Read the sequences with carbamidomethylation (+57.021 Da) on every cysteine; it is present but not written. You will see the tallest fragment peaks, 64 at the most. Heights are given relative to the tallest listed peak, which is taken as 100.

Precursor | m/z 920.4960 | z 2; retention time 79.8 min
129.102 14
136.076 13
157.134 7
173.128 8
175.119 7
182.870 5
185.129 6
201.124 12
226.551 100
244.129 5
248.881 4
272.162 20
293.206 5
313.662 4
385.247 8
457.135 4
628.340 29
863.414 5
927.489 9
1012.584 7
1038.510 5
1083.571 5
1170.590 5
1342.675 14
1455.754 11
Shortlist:
* TVAIIDGSGVLADPAGLDR (confidence 99%)
Modifications: none | Elemental formula: C79H134N22O28 | Calculated monoisotopic mass: 1838.9738 Da | Mass error: +2.0 ppm | Explained intensity: 47% | Cleavages seen: 9 of 18 | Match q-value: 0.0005 | Protein: NAD-specific glutamate dehydrogenase (FOMPIDRAFT_1023833, S8E6H1) | Protein positions: 719-737 | Observed mass: 1838.977 Da
Peak assignments: y1+ at 175.119, y6+ at 628.340, y9+ at 927.489, y11+ at 1083.571, y12+ at 1170.590, y14+ at 1342.675, y15+ at 1455.754, b2+ at 201.124, b3+ at 272.162, b4+ at 385.247, a2+ at 173.128, int AI-CO at 157.134, int AI at 185.129, int SGV at 244.129

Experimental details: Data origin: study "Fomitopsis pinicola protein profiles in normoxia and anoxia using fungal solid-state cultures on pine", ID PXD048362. Derived from Fomitopsis pinicola. Protease: trypsin. The instrument used was Orbitrap Exploris 480.